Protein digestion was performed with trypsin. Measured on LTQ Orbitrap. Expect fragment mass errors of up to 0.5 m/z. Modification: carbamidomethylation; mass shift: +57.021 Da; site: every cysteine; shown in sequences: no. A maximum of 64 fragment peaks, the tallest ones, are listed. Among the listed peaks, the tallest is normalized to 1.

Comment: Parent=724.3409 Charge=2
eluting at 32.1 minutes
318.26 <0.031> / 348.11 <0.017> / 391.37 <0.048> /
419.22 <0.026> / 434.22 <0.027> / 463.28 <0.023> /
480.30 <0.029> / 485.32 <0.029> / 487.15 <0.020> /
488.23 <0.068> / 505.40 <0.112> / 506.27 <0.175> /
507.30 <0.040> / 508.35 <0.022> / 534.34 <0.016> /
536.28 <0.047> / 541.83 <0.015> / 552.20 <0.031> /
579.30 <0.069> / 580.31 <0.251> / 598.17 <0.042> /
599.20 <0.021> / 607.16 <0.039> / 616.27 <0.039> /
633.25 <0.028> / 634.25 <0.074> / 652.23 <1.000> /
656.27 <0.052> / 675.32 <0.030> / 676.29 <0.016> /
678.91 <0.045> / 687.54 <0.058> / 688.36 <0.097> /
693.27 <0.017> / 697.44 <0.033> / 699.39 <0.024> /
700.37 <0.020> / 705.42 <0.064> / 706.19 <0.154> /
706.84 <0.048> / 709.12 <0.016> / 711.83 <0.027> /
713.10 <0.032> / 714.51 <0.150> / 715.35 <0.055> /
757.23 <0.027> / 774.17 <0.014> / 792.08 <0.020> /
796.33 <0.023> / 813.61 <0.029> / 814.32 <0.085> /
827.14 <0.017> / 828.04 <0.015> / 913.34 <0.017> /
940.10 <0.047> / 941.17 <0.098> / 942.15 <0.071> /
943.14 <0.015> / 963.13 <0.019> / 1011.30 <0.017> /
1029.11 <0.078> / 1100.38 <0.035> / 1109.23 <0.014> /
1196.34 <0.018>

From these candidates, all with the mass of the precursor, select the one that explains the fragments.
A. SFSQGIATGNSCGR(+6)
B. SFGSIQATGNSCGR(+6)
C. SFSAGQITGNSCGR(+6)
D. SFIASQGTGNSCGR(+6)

D fits best.

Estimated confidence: 99%
Fragment annotation: 348.11: b3; 419.22: b4; 485.32: y4; 488.23: b5-H2O; 506.27: b5; 507.30: b5 iso1; 599.20: y5; 616.27: b6-H2O; 634.25: b6; 656.27: y6; 757.23: y7; 796.33: y8-H2O; 814.32: y8; 1100.38: y11